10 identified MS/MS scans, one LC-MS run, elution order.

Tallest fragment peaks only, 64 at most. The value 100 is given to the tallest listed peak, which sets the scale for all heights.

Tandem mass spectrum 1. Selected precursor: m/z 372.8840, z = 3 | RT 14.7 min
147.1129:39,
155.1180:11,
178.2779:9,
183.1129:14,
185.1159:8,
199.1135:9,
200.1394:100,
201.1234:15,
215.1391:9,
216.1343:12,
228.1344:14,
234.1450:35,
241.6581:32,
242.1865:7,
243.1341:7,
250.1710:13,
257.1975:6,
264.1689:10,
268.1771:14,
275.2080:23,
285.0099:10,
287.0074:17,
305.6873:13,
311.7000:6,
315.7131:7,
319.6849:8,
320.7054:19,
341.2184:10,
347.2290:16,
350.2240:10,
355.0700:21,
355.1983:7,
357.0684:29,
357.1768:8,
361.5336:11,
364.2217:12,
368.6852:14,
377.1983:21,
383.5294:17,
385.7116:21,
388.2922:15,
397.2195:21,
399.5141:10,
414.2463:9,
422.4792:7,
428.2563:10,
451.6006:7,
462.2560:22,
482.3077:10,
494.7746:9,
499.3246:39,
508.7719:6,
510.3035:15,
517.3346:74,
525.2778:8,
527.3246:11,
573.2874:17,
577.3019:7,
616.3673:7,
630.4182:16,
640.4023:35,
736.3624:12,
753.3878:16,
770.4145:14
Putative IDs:
  KREIQDLSK (confident)
Modifications: none
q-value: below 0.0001
Protein match: Centrosomal protein of 162 kDa (CEP162, Q5TB80)
Fragment ions: y1 at 147.1129, b3-NH3^2 at 199.1135, y2-H2O at 216.1343, y2 at 234.1450, b4^2 at 264.1689, b2-NH3 at 268.1771, b5-NH3^2 at 319.6849, y3 at 347.2290, int IQD at 357.1768, b6-NH3^2 at 377.1983, b6^2 at 385.7116, b3-NH3 at 397.2195, b3 at 414.2463, y4 at 462.2560, y8^2 at 494.7746, b4-NH3 at 510.3035, b4 at 527.3246, y5-NH3 at 573.2874, b6-NH3 at 753.3878, b6 at 770.4145

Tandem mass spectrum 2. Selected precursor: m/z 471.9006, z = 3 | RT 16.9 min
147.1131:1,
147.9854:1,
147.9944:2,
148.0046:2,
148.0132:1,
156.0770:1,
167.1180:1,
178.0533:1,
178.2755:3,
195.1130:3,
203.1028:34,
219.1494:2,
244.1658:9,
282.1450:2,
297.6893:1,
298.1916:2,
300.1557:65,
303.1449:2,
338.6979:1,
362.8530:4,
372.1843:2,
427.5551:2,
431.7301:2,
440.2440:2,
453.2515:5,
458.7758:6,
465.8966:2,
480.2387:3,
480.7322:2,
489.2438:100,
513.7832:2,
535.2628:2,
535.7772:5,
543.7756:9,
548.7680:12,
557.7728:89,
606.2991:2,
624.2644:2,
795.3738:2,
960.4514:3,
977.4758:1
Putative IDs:
  YRSIRGEDHPPS (fairly confident)
Modifications: none
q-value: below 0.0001
Fragment ions: int PP-CO at 167.1180, int PP at 195.1130, y2 at 203.1028, y3-H2O at 282.1450, y3 at 300.1557, b2-NH3 at 303.1449, b5^2 at 338.6979, b7^2 at 431.7301, precursor-H2O^3 at 465.8966, b8-H2O^2 at 480.2387, b8-NH3^2 at 480.7322, b8^2 at 489.2438, b9-H2O^2 at 548.7680, b9^2 at 557.7728, b10^2 at 606.2991, b8-NH3 at 960.4514, b8 at 977.4758

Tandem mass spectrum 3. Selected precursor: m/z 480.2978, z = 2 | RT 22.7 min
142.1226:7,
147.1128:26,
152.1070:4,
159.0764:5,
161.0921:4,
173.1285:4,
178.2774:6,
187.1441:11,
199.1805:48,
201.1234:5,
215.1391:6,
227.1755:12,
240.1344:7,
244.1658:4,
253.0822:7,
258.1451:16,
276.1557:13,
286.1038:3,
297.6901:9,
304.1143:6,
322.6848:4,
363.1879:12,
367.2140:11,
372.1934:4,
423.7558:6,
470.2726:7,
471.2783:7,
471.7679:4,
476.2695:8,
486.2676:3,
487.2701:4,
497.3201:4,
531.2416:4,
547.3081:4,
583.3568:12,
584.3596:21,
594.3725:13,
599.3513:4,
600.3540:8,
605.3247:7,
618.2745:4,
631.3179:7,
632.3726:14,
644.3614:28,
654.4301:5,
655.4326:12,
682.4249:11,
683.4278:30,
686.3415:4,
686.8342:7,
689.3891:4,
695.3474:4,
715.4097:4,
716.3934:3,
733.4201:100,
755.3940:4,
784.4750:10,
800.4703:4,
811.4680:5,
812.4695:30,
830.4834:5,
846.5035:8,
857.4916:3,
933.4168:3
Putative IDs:
  LITSLREK (confident)
Modifications: none
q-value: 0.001
Fragment ions: y1 at 147.1128, a2 at 199.1805, b2 at 227.1755, y2-H2O at 258.1451, y2 at 276.1557, y6^2 at 367.2140, y7^2 at 423.7558, int SLRE at 486.2676, y5 at 632.3726, y6-H2O at 715.4097, y6-NH3 at 716.3934, y6 at 733.4201, y7 at 846.5035
Probably mixed in: LRAELVEK (2+), giving b4 at 470.2726, b5 at 583.3568, b6 at 682.4249, b7 at 811.4680

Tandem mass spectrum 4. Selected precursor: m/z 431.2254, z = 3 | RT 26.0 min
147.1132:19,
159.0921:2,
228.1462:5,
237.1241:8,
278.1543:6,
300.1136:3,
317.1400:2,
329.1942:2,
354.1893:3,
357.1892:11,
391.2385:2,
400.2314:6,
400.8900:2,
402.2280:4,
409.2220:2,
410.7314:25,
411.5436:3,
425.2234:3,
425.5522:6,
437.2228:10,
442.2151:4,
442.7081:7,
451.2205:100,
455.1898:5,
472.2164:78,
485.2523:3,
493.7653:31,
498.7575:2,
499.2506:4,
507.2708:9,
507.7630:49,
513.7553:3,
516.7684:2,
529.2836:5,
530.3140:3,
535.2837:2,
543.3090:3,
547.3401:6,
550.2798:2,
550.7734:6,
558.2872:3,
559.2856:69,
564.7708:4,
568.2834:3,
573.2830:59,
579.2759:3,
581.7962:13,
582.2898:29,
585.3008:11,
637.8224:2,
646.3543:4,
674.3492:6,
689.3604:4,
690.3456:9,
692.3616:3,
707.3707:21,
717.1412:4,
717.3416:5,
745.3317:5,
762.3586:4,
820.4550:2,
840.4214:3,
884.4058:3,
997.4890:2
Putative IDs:
  RAEDLC[Carbamidomethyl]RLMK (confident)
Modifications: carbamidomethylation on C6
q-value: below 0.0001
Protein match: Leucine zipper protein 1 (LUZP1, Q86V48)
Fragment ions: y1 at 147.1132, b2 at 228.1462, y2 at 278.1543, int C[Carbamidomethyl]R at 317.1400, a3 at 329.1942, y5^2 at 354.1893, b3 at 357.1892, y3 at 391.2385, y6^2 at 410.7314, precursor-H2O^3 at 425.2234, precursor-NH3^3 at 425.5522, b7-H2O^2 at 442.2151, b7-NH3^2 at 442.7081, b7^2 at 451.2205, b4-NH3 at 455.1898, b4 at 472.2164, b8-H2O^2 at 498.7575, b8-NH3^2 at 499.2506, b8^2 at 507.7630, y4-NH3 at 530.3140, int LC[Carbamidomethyl]RL at 543.3090, y4 at 547.3401, y9-H2O^2 at 559.2856, b9-NH3^2 at 564.7708, y9^2 at 568.2834, b9^2 at 573.2830, b5 at 585.3008, y5-NH3 at 690.3456, y5 at 707.3707, a6 at 717.3416, b6 at 745.3317, y6 at 820.4550, b7-NH3 at 884.4058, b8-NH3 at 997.4890

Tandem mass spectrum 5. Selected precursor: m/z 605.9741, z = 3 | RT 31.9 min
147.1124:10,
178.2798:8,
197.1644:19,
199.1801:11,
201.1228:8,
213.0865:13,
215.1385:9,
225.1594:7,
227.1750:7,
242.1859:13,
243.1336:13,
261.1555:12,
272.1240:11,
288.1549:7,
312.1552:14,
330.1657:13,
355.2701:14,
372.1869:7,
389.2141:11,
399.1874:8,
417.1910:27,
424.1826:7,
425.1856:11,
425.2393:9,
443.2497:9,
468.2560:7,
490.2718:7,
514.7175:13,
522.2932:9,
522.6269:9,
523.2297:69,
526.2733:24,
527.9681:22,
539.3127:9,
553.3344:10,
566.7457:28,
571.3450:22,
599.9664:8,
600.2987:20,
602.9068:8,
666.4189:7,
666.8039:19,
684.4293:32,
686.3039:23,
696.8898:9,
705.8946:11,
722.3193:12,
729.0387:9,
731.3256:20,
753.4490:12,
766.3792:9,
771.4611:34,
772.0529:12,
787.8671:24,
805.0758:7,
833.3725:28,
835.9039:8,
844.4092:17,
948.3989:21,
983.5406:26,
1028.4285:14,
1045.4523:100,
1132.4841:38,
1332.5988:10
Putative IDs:
  KLIESLSPDFC[Carbamidomethyl]HQNK (confident)
Modifications: carbamidomethylation on C11
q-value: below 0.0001
Protein match: WD repeat and coiled-coil-containing protein (WDCP, Q9H6R7)
Fragment ions: y1 at 147.1124, int LI-CO at 199.1801, int SL at 201.1228, int PD at 213.0865, int IE-CO at 215.1385, b2-NH3 at 225.1594, int LI at 227.1750, b2 at 242.1859, int IE at 243.1336, y2 at 261.1555, int SLS at 288.1549, int IES-H2O at 312.1552, int IES at 330.1657, b3 at 355.2701, y3-NH3 at 372.1869, y3 at 389.2141, y6^2 at 417.1910, int LIES at 443.2497, y8-NH3^2 at 514.7175, y8^2 at 523.2297, y4 at 526.2733, b5-H2O at 553.3344, y9^2 at 566.7457, b5 at 571.3450, precursor-H2O^3 at 599.9664, precursor-NH3^3 at 600.2987, b6-H2O at 666.4189, y11^2 at 666.8039, b6 at 684.4293, y5 at 686.3039, y12-H2O^2 at 722.3193, y12^2 at 731.3256, b7-H2O at 753.4490, b7 at 771.4611, y13^2 at 787.8671, y6 at 833.3725, y14-NH3^2 at 835.9039, y14^2 at 844.4092, y7 at 948.3989, b9 at 983.5406, y8-NH3 at 1028.4285, y8 at 1045.4523, y9 at 1132.4841, y11 at 1332.5988

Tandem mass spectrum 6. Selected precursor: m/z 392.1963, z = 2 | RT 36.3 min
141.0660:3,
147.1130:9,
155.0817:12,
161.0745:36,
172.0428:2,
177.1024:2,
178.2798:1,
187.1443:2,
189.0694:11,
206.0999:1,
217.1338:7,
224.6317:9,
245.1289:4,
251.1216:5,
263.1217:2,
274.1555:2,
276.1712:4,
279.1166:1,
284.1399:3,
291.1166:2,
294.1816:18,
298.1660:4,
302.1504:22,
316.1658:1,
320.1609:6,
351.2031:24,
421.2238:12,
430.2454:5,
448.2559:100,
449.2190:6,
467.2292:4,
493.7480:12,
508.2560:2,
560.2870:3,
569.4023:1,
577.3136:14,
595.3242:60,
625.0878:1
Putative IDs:
  GMFPGFK (confident)
Modifications: none
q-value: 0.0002
Protein match: Fanconi anemia group J protein (BRIP1, Q9BX63)
Fragment ions: y1 at 147.1130, int PG at 155.0817, a2 at 161.0745, b2 at 189.0694, int FP-CO at 217.1338, y4^2 at 224.6317, int FP at 245.1289, int MF-CO at 251.1216, y2-H2O at 276.1712, int MF at 279.1166, y2 at 294.1816, y5^2 at 298.1660, int FPG at 302.1504, y3 at 351.2031, y4-H2O at 430.2454, y4 at 448.2559, int FPGF at 449.2190, y5 at 595.3242

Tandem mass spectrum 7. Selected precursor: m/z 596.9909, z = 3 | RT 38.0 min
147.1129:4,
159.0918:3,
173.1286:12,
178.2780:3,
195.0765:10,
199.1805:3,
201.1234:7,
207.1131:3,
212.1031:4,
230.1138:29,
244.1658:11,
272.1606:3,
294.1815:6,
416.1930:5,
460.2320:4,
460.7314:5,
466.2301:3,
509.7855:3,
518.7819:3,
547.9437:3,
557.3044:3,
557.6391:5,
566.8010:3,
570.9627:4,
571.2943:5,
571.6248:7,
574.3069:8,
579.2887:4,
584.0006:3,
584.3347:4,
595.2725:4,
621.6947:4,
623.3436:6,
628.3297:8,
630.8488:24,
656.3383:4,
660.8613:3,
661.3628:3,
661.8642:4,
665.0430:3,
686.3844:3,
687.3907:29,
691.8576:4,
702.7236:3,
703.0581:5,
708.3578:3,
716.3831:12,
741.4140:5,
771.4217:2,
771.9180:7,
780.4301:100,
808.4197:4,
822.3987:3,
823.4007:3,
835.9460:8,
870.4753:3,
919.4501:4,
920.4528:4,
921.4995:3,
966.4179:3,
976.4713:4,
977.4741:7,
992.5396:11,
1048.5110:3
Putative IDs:
  TQWILEEIESRRTK (confident)
Modifications: none
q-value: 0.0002
Protein match: Intron Large complex component GCFC2 (GCFC2, P16383)
Fragment ions: y1 at 147.1129, Imm-W at 159.0918, b2-H2O at 212.1031, b2 at 230.1138, b3 at 416.1930, y8^2 at 509.7855, y9^2 at 574.3069, y10^2 at 630.8488, y11^2 at 687.3907, y12-NH3^2 at 771.9180, y12^2 at 780.4301, y13-NH3^2 at 835.9460
Probably mixed in: VKGDLDIAGPNLEGDFK (3+), giving y2 at 294.1815, y4 at 466.2301, y5 at 595.2725, b6 at 628.3297, y6 at 708.3578, b7 at 741.4140, y7 at 822.3987, y8 at 919.4501, y9 at 976.4713

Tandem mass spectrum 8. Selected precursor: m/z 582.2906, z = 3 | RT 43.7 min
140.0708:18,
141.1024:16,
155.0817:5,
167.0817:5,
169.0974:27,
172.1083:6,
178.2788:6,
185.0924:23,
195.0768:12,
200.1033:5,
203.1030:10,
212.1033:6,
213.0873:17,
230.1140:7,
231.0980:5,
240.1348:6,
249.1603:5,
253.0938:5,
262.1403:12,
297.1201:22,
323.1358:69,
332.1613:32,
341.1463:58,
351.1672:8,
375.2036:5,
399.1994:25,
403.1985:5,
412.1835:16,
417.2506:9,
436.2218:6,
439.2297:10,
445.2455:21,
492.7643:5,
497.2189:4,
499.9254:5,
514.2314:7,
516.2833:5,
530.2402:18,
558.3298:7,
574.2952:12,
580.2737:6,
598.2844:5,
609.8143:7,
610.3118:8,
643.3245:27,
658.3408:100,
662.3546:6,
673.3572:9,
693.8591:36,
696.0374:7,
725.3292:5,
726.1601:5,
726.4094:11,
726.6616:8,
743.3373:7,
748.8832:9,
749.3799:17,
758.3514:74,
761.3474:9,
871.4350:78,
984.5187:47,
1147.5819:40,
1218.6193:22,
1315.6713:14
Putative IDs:
  ETQAPAYLIDLMHDK (confident)
Modifications: none
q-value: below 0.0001
Fragment ions: int AP-CO at 141.1024, int AP at 169.0974, y3^2 at 200.1033, a2 at 203.1030, int TQ-H2O at 212.1033, b2-H2O at 213.0873, int TQ at 230.1140, b2 at 231.0980, int APA at 240.1348, int HD at 253.0938, y2 at 262.1403, int PAY at 332.1613, b3-H2O at 341.1463, y3 at 399.1994, int APAY at 403.1985, b4-H2O at 412.1835, y7^2 at 436.2218, int PAYL at 445.2455, y8^2 at 492.7643, int DLMH at 497.2189, y4 at 530.2402, int PAYLI at 558.3298, y9^2 at 574.2952, b6-H2O at 580.2737, b6 at 598.2844, y10^2 at 609.8143, y10^2 iso1 at 610.3118, y5 at 643.3245, y11^2 at 658.3408, int PAYLID at 673.3572, y12^2 at 693.8591, b7-H2O at 743.3373, y13-H2O^2 at 748.8832, y13-NH3^2 at 749.3799, y6 at 758.3514, b7 at 761.3474, y7 at 871.4350, y8 at 984.5187, y9 at 1147.5819, y10 at 1218.6193, y11 at 1315.6713

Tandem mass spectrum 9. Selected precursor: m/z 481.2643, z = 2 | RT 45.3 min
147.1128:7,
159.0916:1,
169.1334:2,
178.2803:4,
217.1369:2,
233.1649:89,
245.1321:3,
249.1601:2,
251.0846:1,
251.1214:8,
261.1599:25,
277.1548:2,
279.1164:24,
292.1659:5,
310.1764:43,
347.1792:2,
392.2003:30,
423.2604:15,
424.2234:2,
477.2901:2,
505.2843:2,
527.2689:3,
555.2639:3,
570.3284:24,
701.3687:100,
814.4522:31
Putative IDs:
  FLMFIYK (confident)
Modifications: none
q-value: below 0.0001
Fragment ions: y1 at 147.1128, int LM-CO at 217.1369, a2 at 233.1649, int LM at 245.1321, int MF-CO at 251.1214, b2 at 261.1599, y4-NH3^2 at 277.1548, int MF at 279.1164, y2-H2O at 292.1659, y2 at 310.1764, b3 at 392.2003, y3 at 423.2604, int FIY at 424.2234, int LMFI at 505.2843, int MFIY at 555.2639, y4 at 570.3284, y5 at 701.3687, y6 at 814.4522

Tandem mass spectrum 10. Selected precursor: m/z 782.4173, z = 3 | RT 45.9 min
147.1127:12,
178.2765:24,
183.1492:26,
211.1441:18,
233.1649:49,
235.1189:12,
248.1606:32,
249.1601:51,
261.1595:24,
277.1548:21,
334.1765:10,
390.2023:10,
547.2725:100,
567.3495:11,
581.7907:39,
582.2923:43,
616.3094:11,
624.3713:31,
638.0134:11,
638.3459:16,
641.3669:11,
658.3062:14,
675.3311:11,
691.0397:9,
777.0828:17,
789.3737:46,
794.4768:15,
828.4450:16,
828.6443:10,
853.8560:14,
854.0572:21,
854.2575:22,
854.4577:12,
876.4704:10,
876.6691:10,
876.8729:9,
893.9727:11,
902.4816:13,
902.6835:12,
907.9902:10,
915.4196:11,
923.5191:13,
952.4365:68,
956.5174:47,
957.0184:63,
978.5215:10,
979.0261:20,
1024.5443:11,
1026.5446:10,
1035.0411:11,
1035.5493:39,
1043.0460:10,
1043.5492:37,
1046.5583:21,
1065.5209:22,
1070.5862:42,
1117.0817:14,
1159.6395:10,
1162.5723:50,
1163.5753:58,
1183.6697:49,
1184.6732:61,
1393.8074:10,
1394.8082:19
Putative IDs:
  IFEGLGPKVELPLYNQPSDTK (confident)
Modifications: none
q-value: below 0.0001
Fragment ions: y1 at 147.1127, a2 at 233.1649, y2 at 248.1606, b2 at 261.1595, b3 at 390.2023, y5 at 547.2725, int PKVEL at 567.3495, y10^2 at 581.7907, y10^2 iso1 at 582.2923, int PLYNQ at 616.3094, y6-NH3 at 658.3062, y6 at 675.3311, y7 at 789.3737, y8 at 952.4365, y18^2 at 978.5215, y18^2 iso1 at 979.0261, y19^2 at 1043.0460, y9 at 1065.5209, b10 at 1070.5862, y10 at 1162.5723, y10 iso1 at 1163.5753, b11 at 1183.6697, b11 iso1 at 1184.6732, b13 at 1393.8074
Probably mixed in: YLGTPHLELYLSDSLRNLNK (3+), giving b2 at 277.1548, b3 at 334.1765, b9 at 1024.5443, y9 at 1046.5583, y10 at 1159.6395

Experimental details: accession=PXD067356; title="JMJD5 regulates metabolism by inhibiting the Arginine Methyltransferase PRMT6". Species listed for the study: Homo sapiens and Mus musculus. The study asks how the dioxygenase JMJD5 acts on its targets and identifies arginine hydroxylation of ISY1, which then inhibits PRMT6. These runs analyse ISY1 in the presence of wild-type or catalytically dead JMJD5, in triplicate, presumably to detect the JMJD5-dependent hydroxylation. The sample: genotype: JMJD5 catalytically dead mutant. Protease: trypsin. Instrument: Orbitrap Fusion Lumos, HCD.